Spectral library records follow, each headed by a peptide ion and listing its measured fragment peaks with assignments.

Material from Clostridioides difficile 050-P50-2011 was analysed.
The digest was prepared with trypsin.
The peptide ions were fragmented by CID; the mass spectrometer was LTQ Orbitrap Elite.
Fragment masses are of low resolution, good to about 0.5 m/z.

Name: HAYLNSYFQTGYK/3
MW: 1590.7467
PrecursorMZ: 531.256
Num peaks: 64
276.15 5
310.19 4 y2
329.96 6
334.84 9 b6-H2O²⁺
344.03 15 b6²⁺
367.16 10 y3
372.35 38 y6²⁺
402.67 46
411.44 10
416.55 38
417.22 6
425.42 10 b7²⁺
445.02 7
453.73 35 y7²⁺
454.36 10
468.26 21 y4
469.40 5 y4 13C
471.87 5
475.79 5
485.24 10 b4
490.06 9
497.41 12 y8²⁺
498.66 14 b8²⁺
499.41 17
510.03 6
510.87 4
513.48 11
514.39 5
515.69 9
519.71 58
520.41 11
522.21 5
554.14 6
596.30 37 y5
597.38 8 y5 13C
599.36 8 b5
600.40 9
604.75 5
605.43 4
613.77 9
633.24 7
642.22 5
668.42 16
669.34 22
670.34 5
686.39 18 b6
687.38 30
688.31 7
712.35 11
714.75 9
723.29 6 b12²⁺
724.11 14
725.36 8
743.43 100 y6
744.43 32 y6 13C
745.61 4
832.49 14
833.54 4
847.57 8
849.48 6 b7
850.46 17
851.53 5
906.54 14 y7
907.57 5 y7 13C
Match probability: 0.99

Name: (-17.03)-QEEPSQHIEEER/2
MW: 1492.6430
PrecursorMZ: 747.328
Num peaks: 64
304.14 18 y2
313.17 4
373.21 3
375.30 3
406.85 5 y6²⁺
433.25 18 y3
462.05 7
468.33 4
484.22 4
486.21 15
487.66 3
505.49 5
510.33 5
515.04 4
519.46 5
544.20 4 y4-H2O
545.32 5 y4-NH3
554.17 15 b5
562.58 100 y9²⁺
563.38 50
564.35 3
596.37 6
614.35 12
618.44 30 y10-H2O²⁺
619.49 5
627.58 6
664.33 3 b6-H2O
675.29 39 y5
676.40 13 y5 13C
711.40 3
724.98 5
727.02 4
729.44 22
730.52 6
732.11 3
735.64 3
738.51 34 prec-H2O²⁺
739.40 3
775.36 5
791.44 6 a7
801.18 3
803.54 3
812.41 56 y6
813.49 24 y6 13C
819.36 24 b7
820.36 10 b7 13C
821.48 7
904.54 5 a8
923.52 4 y7-NH3
932.41 20 b8
933.40 10 b8 13C
940.53 8 y7
941.43 4 y7 13C
1009.64 3
1027.56 8 y8
1061.47 14 b9
1062.59 5 b9 13C
1124.61 6 y9
1125.59 3 y9 13C
1190.55 15 b10
1191.62 10 b10 13C
1192.68 3
1319.72 6
1320.71 5
Match probability: 0.99

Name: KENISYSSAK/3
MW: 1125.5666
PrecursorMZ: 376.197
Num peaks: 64
129.24 5
136.12 6 imm(Y)
175.24 5
229.24 24
248.18 6
260.15 6
263.43 8
267.88 5
269.04 6
271.15 6
272.42 6
277.42 9
278.24 26
280.15 6
283.08 6
286.75 92 b5²⁺
305.24 6 y3
312.44 5
316.07 16
317.24 6
318.46 6
319.65 14
321.91 16 y6²⁺
329.20 14
330.28 9
332.29 7
333.32 9
340.00 11
341.13 9
344.00 5
346.40 8
347.27 17
348.28 12
350.96 6
353.36 12
354.30 12 b3-H2O
355.17 8
356.10 6
358.19 100
359.22 83
360.31 10
361.41 12
362.32 6
364.22 23
365.03 15
367.04 62
367.79 72
369.94 9
389.16 5
392.26 26 y4
449.30 6
460.39 6
485.14 49 b4
485.81 6
486.43 9
488.25 5
537.38 6
554.37 7
555.37 62 y5
556.40 10 y5 13C
572.39 7 b5
605.48 5
624.48 6
642.45 7 y6
Match probability: 0.95